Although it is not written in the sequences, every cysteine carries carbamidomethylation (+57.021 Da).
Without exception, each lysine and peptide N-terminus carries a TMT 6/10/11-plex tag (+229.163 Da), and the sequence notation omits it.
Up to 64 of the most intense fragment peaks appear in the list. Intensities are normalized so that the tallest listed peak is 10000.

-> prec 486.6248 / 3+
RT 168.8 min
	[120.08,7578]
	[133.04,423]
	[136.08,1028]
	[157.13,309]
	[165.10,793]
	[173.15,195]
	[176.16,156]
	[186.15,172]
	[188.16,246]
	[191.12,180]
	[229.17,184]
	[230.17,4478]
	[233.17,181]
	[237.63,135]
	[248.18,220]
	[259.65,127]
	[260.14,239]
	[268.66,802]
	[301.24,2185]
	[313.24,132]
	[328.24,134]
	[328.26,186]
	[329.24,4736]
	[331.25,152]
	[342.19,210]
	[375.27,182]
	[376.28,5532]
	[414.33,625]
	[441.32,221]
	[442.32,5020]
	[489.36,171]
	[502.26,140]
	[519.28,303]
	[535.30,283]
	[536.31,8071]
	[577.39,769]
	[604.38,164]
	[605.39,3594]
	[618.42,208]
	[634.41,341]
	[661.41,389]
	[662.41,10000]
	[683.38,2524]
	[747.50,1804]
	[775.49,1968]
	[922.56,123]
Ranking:
* VLYGLFCK (confidence 0.99)
Modifications: only the fixed ones | Bond coverage: 7 of 7 | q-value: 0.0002 | Protein match: Gamma-parvin (PARVG, Q9HBI0) | Taxon: Homo sapiens | Residues the ladder does not order: none
Peak identities:
662.41,b(4)
536.31,y(2)
120.08,immonium F
376.28,y(1)
442.32,b(2)
329.24,b(1)
230.17,intact tag
605.39,b(3)
683.38,y(3)
301.24,a(1)
775.49,b(5)
747.50,a(5)
136.08,immonium Y
268.66,y(2) 2+
577.39,a(3)
414.33,a(2)
133.04,immonium C(cam)
634.41,a(4)
519.28,y(2)-NH3
260.14,y(2)-NH3 2+
342.19,y(3) 2+
922.56,b(6)

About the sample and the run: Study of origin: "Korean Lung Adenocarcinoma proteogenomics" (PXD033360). Sample origin: Homo sapiens. Sample details: material: lung tissue; clinical group: never-smoker lung adenocarcinoma without EGFR or ALK alteration; extract: tryptic peptides, high-pH reversed-phase fraction, global proteome; fraction: 13. The protease used was trypsin. Measured on Q Exactive (HCD).